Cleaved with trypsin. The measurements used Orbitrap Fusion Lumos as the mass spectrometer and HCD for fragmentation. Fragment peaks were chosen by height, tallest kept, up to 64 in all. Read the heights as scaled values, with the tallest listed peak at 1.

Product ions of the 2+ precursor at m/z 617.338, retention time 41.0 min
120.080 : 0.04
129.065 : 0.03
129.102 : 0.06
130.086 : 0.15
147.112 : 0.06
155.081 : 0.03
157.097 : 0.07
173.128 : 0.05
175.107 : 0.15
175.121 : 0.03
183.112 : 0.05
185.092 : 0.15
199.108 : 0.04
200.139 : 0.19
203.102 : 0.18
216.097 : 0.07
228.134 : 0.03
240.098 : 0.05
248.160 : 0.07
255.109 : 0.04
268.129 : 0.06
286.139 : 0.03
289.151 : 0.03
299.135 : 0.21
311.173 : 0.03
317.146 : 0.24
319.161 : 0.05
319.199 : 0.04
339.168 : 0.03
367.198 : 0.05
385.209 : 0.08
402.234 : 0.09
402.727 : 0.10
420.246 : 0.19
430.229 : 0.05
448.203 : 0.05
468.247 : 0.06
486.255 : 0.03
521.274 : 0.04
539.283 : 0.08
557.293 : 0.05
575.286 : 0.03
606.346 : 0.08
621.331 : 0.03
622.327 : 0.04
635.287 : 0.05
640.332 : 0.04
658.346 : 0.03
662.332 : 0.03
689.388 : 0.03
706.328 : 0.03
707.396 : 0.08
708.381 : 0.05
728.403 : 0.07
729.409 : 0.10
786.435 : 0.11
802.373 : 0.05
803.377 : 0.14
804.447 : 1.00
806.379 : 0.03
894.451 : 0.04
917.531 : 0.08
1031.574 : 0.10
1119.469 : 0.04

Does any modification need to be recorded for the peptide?
Negative.

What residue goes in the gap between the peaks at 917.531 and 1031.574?
The spacing of 114.043 matches asparagine (N), whose residue mass is 114.043.

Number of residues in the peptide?
Residue count: 12.

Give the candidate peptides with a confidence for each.
TTNLPTSVTATK (confidence 99%)

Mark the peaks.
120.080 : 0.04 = ?
129.065 : 0.03 = ?
129.102 : 0.06 = y1-H2O
130.086 : 0.15 = y1-NH3
147.112 : 0.06 = y1
155.081 : 0.03 = ?
157.097 : 0.07 = ?
173.128 : 0.05 = ?
175.107 : 0.15 = a2
175.121 : 0.03 = ?
183.112 : 0.05 = ?
185.092 : 0.15 = b2-H2O
199.108 : 0.04 = internal PT
200.139 : 0.19 = internal NL-CO
203.102 : 0.18 = b2
216.097 : 0.07 = internal TN
228.134 : 0.03 = internal NL
240.098 : 0.05 = ?
248.160 : 0.07 = y2
255.109 : 0.04 = ?
268.129 : 0.06 = internal PTS-H2O
286.139 : 0.03 = internal PTS
289.151 : 0.03 = a3
299.135 : 0.21 = b3-H2O
311.173 : 0.03 = ?
317.146 : 0.24 = b3
319.161 : 0.05 = ?
319.199 : 0.04 = y3
339.168 : 0.03 = ?
367.198 : 0.05 = ?
385.209 : 0.08 = internal PTSV
402.234 : 0.09 = y4-H2O
402.727 : 0.10 = y8 2+
420.246 : 0.19 = y4
430.229 : 0.05 = b4
448.203 : 0.05 = ?
468.247 : 0.06 = ?
486.255 : 0.03 = internal PTSVT
521.274 : 0.04 = ?
539.283 : 0.08 = ?
557.293 : 0.05 = internal PTSVTA
575.286 : 0.03 = ?
606.346 : 0.08 = y6
621.331 : 0.03 = ?
622.327 : 0.04 = ?
635.287 : 0.05 = ?
640.332 : 0.04 = ?
658.346 : 0.03 = ?
662.332 : 0.03 = ?
689.388 : 0.03 = y7-H2O
706.328 : 0.03 = ?
707.396 : 0.08 = y7
708.381 : 0.05 = ?
728.403 : 0.07 = ?
729.409 : 0.10 = ?
786.435 : 0.11 = y8-H2O
802.373 : 0.05 = ?
803.377 : 0.14 = ?
804.447 : 1.00 = y8
806.379 : 0.03 = ?
894.451 : 0.04 = ?
917.531 : 0.08 = y9
1031.574 : 0.10 = y10
1119.469 : 0.04 = ?

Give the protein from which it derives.
Serine/threonine-protein phosphatase 4 regulatory subunit 3B (PPP4R3B, Q5MIZ7), residues 807 to 818.

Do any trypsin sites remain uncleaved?
None present.

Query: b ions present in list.
b2, b3 and b4.

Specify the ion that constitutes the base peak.
At m/z 804.447: y8, corresponding to the last 8 residues (PTSVTATK), charge 1+.